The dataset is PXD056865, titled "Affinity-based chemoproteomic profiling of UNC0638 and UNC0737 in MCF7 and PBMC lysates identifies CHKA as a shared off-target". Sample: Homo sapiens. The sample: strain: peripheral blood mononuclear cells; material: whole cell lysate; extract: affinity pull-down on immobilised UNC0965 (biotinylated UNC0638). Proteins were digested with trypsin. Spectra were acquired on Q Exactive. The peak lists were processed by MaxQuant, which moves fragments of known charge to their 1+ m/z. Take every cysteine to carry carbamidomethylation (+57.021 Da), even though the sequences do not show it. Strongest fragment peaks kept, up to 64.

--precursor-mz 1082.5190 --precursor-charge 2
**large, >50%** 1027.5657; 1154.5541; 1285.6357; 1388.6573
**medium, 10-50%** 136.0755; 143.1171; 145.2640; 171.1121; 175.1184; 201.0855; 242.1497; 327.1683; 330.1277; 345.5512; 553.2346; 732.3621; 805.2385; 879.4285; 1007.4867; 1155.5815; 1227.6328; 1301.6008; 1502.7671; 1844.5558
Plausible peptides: {"AVAEEYLSFFQFGGQSLDR": "fairly confident"}
Chemical formula: C99H142N24O31
Matched intensity: 63%
Backbone bonds with an ion: 8 of 18
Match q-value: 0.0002
Taxon: Homo sapiens
Measured neutral mass: 2163.023 Da
Order not fixed by the main ion series: A1-V2, E4-L7, S8-F9, G13-D18
Identified fragments: 136.0755 is imm. Y | 143.1171 is a2 | 171.1121 is b2 | 175.1184 is y1 | 201.0855 is internal AE | 242.1497 is b3 | 330.1277 is internal AEE | 732.3621 is y7 | 879.4285 is y8 | 1007.4867 is y9 | 1154.5541 is y10 | 1388.6573 is y12